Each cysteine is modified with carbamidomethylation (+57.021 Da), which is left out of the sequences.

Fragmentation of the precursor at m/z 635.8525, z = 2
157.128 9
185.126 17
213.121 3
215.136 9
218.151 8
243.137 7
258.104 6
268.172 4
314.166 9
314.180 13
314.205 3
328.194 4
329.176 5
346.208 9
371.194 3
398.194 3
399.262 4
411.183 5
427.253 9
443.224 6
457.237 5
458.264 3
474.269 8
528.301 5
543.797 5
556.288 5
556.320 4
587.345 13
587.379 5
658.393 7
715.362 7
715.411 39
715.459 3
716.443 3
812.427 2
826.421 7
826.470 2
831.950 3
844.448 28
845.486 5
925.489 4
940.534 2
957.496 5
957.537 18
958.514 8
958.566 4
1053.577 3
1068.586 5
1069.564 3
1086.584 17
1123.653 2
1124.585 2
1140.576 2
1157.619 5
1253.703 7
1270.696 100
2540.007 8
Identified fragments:
* 218.151 = y2
* 346.208 = y3
* 474.269 = y4
* 587.345 = y5
* 658.393 = y6
* 715.411 = y7
* 844.448 = y8
* 957.537 = y9
* 1086.584 = y10
* 543.797 = y10^2
* 1157.619 = y11
* 185.126 = b2
* 314.166 = b3
* 427.253 = b4
* 556.288 = b5
* 925.489 = b9
* 1053.577 = b10
* 1124.585 = b11
* 329.176 = y3-NH3
* 457.237 = y4-NH3
* 1068.586 = y10-H2O
* 1069.564 = y10-NH3
* 1140.576 = y11-NH3
* 399.262 = a4
* 528.301 = a5
* 1270.696 = p
* 371.194 = internal LEGA
Candidates, best first:
- LAELEGALQQAK (0.99)
Modified residues: none | Elemental formula: C55H95N15O19 | Bonds covered: 11 of 11

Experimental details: Protease for the digest: trypsin. What were the spectra measured on? TripleTOF 5600.